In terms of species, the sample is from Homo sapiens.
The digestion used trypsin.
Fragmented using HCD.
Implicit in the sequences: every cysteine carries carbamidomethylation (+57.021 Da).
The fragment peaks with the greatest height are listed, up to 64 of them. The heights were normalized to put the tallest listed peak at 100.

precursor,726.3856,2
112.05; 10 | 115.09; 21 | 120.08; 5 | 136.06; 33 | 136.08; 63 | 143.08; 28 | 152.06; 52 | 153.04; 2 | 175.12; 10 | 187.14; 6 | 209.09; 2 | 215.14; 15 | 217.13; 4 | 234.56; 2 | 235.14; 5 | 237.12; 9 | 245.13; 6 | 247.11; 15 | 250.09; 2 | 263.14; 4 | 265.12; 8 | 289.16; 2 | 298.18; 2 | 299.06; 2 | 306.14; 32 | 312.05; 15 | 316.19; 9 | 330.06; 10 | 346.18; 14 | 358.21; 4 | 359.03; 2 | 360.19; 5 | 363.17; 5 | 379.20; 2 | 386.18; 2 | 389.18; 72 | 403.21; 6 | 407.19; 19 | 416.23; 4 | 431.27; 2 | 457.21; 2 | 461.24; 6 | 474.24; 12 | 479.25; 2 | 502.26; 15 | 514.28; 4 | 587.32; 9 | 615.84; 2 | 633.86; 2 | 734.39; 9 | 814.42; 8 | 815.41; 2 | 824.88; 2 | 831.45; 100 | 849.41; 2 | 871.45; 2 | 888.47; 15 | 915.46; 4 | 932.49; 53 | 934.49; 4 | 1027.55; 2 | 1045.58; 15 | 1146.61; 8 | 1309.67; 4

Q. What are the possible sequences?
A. (+43.01)-VYTLTPFLANNR [99%]

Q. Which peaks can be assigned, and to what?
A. 115.09 is a1, 120.08 is immonium F, 136.08 is immonium Y, 143.08 is b1, 175.12 is y1, 187.14 is internal-TL-CO, 215.14 is internal-TL, 217.13 is internal-PF-CO, 237.12 is internal-YT-CO, 245.13 is internal-PF, 247.11 is internal-YT-H2O, 265.12 is internal-YT, 289.16 is y2, 298.18 is internal-TLT-H2O, 306.14 is b2, 316.19 is internal-TLT, 346.18 is internal-TPF, 358.21 is internal-PFL, 379.20 is a3, 386.18 is y3-NH3, 389.18 is b3-H2O, 403.21 is y3, 407.19 is b3, 416.23 is y7++, 457.21 is y4-NH3, 474.24 is y4, 479.25 is internal-YTLT, 502.26 is b4-H2O, 514.28 is y9-H2O++, 587.32 is y5, 734.39 is y6, 814.42 is y7-NH3, 831.45 is y7, 915.46 is y8-NH3, 932.49 is y8, 1045.58 is y9, 1146.61 is y10